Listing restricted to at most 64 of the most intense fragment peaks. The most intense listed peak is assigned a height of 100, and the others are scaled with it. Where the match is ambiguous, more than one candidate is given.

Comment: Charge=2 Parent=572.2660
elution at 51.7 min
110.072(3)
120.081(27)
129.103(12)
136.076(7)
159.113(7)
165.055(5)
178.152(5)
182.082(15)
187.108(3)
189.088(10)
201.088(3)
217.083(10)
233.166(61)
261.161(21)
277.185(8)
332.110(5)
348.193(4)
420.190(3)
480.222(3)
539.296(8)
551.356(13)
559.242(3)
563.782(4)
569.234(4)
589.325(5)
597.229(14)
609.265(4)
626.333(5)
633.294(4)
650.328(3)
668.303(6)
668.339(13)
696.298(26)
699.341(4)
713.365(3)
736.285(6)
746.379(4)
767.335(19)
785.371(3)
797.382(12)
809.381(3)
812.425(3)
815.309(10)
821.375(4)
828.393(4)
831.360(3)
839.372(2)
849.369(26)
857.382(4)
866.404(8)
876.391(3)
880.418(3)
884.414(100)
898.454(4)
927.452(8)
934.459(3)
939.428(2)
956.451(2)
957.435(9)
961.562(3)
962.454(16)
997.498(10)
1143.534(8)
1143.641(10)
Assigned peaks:
m/z 182.082: y1
m/z 699.341: y5
m/z 812.425: y6
m/z 927.452: y7
m/z 217.083: b2
m/z 332.110: b3
m/z 849.369: b7
m/z 962.454: b8
m/z 785.371: b7-CH4SO
m/z 831.360: b7-H2O
m/z 898.454: b8-CH4SO
m/z 189.088: a2
m/z 821.375: a7
m/z 934.459: a8
m/z 1143.534: p
m/z 136.076: Imm-Y
Likeliest peptide: SEDLM(+15.99)KELY
Posterior probability: 0.99
Modifications: oxidation on M5
Formula: C49H78N10O19S
Theoretical neutral mass: 1142.5165 Da
Error: +0.8 ppm
Share of listed intensity explained: 21%
Backbone bonds with an ion: 5 of 8
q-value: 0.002
From protein: ADP-ribosylation factor-binding protein GGA1 (GGA1, Q9UJY5)
Position in protein: 245-253
Protein's organism: Homo sapiens
Precursor neutral mass: 1142.517 Da
Residues whose order the peaks leave open: S1-E2, M5-E7
Apparently also in the isolation window: FLSEEGGHVAV [z=2] - b2 261.161, b3 348.193, y6 539.296, y7 668.339, y8 797.382, b8 857.382, y9 884.414, b9 956.451, y10 997.498

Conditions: The sample derives from Homo sapiens. HLA class I complexes immunoprecipitated with W6/32 antibody, eluted with acetic acid, peptides separated on ProSwift RP-1S into two pooled fractions (even/odd), label-free, Orbitrap Fusion Lumos. Sample details: strain: HCT116; material: colon cancer cells. Enzyme: none (no digestion step). The data come from Orbitrap Fusion Lumos.